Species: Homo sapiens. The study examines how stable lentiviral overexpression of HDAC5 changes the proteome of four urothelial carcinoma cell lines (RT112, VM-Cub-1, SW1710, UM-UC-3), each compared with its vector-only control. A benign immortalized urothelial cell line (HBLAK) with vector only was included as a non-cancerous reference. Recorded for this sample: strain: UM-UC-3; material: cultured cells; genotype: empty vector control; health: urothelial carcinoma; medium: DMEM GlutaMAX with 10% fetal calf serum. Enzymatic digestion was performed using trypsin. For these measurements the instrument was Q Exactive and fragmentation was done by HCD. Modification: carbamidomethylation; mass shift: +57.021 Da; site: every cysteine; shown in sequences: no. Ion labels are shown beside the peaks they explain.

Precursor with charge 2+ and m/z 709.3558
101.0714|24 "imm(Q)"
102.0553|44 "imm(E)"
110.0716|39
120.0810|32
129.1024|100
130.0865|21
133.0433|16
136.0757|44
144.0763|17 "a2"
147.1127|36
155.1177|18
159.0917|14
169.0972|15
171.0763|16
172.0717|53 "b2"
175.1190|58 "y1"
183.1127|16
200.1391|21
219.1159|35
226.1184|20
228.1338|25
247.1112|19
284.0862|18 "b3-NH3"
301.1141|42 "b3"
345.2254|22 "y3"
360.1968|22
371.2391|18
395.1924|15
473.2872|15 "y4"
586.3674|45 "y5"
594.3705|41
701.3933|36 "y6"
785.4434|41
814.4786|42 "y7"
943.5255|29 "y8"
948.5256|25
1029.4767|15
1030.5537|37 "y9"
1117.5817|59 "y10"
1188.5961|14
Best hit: NGESSELDLQGIR
How sure: 0.90
Also possible: none in contention
PTMs: none | Intensity explained: 44% | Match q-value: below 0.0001 | Source protein: Protein canopy homolog 2 (CNPY2, Q9Y2B0) | Residues: 112-124 | Organism: Homo sapiens | Observed mass: 1416.697 Da